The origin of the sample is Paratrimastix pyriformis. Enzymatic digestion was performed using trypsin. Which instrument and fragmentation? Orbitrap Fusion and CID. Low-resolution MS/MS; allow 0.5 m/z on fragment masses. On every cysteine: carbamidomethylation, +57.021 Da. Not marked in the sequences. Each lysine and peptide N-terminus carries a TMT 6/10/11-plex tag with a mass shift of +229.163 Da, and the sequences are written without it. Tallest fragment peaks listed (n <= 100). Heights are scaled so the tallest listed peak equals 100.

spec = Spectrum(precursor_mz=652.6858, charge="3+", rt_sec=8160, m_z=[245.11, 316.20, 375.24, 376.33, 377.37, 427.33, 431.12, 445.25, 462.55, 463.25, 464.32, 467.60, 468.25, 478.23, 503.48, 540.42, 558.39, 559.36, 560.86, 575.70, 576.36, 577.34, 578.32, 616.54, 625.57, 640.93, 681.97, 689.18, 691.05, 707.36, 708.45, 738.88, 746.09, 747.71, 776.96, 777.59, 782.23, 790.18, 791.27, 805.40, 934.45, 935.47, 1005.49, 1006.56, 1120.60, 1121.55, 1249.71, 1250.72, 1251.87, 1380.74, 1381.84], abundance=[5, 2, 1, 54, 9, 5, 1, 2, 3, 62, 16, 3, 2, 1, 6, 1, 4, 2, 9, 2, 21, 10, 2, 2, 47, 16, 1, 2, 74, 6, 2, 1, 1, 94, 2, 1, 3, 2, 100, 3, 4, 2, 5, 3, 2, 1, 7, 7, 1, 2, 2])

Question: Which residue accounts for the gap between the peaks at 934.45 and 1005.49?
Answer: The two peaks differ by 71.04; this matches alanine (A), residue mass 71.04.

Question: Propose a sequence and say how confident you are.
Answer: TFVLDEADEMLSK (very strong, 99%)

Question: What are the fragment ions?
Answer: 791.27 [b12(2+)]; 747.71 [b11(2+)]; 691.05 [b10(2+)]; 463.25 [y2]; 376.33 [y1]; 625.57 [b9(2+)]; 576.36 [y3]; 464.32 [y2 13C]; 560.86 [b8(2+)]; 377.37 [y1 13C]; 1249.71 [b9]; 1250.72 [b9 13C]; 707.36 [y4]; 1005.49 [b7]; 934.45 [b6]; 558.39 [y3-H2O]; 1006.56 [b7 13C]; 805.40 [b5]; 1381.84 [b10 13C]; 1380.74 [b10]; 1120.60 [b8]; 708.45 [y4 13C]; 935.47 [b6 13C]; 559.36 [y3-H2O 13C]; 478.23 [b2]; 1121.55 [b8 13C]

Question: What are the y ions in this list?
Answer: y1, y2, y3 and y4.